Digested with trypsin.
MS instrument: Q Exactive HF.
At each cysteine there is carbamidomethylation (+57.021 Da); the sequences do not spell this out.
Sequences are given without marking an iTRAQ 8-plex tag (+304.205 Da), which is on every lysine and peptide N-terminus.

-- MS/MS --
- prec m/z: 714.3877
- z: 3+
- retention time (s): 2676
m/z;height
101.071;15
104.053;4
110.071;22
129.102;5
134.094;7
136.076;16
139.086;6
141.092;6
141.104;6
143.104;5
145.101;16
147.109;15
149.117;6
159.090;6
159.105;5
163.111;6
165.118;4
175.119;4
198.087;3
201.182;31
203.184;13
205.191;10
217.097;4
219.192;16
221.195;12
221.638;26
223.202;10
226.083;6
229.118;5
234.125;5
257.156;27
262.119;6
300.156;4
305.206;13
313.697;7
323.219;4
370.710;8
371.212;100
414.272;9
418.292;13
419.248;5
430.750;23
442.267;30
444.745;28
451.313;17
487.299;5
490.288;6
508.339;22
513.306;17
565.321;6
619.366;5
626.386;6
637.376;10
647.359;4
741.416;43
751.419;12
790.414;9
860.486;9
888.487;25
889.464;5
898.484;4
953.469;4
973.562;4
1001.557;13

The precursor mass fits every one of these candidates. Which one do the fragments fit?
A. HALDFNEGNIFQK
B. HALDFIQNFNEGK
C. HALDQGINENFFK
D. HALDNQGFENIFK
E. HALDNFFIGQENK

B; HALDFIQNFNEGK. Per candidate, the matched b and y ions number 11 for A, 17 for B, 9 for C, 9 for D and 9 for E.

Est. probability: 0.99
Interpreted peaks: imm. Q = 101.071; imm. H = 110.071; b1^2 = 221.638; int. LD = 229.118; b2^2 = 257.156; int. NF = 262.119; int. ALD = 300.156; b3^2 = 313.697; b4^2 = 371.212; a1 = 414.272; b1 = 442.267; b5^2 = 444.745; y1 = 451.313; y2 = 508.339; b2 = 513.306; b7^2 = 565.321; y3-H2O = 619.366; b3 = 626.386; y3 = 637.376; b4 = 741.416; y4 = 751.419; a5 = 860.486; b5 = 888.487; y5 = 898.484; b6 = 1001.557